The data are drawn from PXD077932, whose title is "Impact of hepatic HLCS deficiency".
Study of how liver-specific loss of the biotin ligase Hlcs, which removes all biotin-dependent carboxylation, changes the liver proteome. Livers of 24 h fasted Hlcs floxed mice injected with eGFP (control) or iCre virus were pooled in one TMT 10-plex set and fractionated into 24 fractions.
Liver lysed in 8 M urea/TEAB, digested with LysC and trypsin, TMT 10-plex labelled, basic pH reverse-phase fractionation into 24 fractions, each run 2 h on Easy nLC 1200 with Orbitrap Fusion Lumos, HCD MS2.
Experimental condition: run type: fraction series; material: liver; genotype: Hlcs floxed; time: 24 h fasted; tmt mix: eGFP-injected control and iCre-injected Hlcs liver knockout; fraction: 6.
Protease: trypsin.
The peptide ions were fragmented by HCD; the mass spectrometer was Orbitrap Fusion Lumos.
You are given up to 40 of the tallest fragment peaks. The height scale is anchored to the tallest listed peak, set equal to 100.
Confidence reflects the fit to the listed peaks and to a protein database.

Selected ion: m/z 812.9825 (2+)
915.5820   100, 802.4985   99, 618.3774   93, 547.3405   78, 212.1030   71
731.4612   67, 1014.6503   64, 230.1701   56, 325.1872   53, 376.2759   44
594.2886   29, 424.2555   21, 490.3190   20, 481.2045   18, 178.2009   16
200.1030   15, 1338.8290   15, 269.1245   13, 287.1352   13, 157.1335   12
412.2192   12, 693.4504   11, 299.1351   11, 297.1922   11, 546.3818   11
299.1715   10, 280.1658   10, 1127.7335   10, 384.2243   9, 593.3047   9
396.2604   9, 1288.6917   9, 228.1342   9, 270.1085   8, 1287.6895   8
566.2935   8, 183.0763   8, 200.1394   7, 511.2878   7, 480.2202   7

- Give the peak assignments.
  * 376.2759 = y1
* 490.3190 = y2
* 547.3405 = y3
* 618.3774 = y4
* 731.4612 = y5
* 802.4985 = y6
* 915.5820 = y7
* 1014.6503 = y8
* 1127.7335 = y9
* 1338.8290 = y11
* 200.1030 = b2
* 287.1352 = b3
* 183.0763 = b2-17
* 269.1245 = b3-18
* 270.1085 = b3-17
* 480.2202 = b5-18
* 481.2045 = b5-17
* 593.3047 = b6-18
* 594.2886 = b6-17
* 200.1394 = int. NI-28
* 212.1030 = int. PN
* 228.1342 = int. NI
* 299.1351 = int. SPN
* 325.1872 = int. PNI
* 412.2192 = int. SPNI
* 424.2555 = int. PNIV
* 230.1701 = whole tag

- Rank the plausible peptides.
  QASPNIVIALAGNK(tmt), probability 0.99

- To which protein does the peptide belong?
  Ras-related protein Rab-5C (Rab5c, P35278), residues 122 to 135.

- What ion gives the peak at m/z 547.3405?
  The signal at m/z 547.3405 is annotated y3: the last 3 residues (GNK), charge 1+.

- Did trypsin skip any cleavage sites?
  Missed sites: 0.

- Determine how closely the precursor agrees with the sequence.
  Calculated m/z: 812.9828; error: -0.4 ppm.